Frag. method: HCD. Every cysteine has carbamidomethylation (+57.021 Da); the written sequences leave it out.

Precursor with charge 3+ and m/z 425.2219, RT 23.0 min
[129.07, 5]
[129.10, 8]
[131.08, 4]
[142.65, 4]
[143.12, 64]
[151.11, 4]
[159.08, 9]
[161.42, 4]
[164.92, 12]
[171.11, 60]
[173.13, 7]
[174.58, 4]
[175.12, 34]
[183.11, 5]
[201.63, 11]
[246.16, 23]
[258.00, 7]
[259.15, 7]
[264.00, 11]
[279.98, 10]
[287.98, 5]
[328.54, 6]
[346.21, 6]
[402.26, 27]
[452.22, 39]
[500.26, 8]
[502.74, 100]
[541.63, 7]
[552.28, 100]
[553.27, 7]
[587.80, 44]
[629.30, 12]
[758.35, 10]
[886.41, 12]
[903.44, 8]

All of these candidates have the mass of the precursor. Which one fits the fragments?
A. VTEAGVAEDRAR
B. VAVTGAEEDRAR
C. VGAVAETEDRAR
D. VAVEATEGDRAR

Result: B, VAVTGAEEDRAR. Tally of matched b and y ions: 6 for A, 11 for B, 6 for C and 9 for D.

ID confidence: 99%
Fragment matches:
internal-GA 129.07
internal-TG-CO 131.08
a2 143.12
internal-TG 159.08
b2 171.11
y1 175.12
y3^2 201.63
y2 246.16
y4^2 259.15
y3 402.26
y8^2 452.22
y4-NH3 500.26
y9^2 502.74
y10^2 552.28
y11^2 587.80
y5-NH3 629.30
y6-NH3 758.35
y8 903.44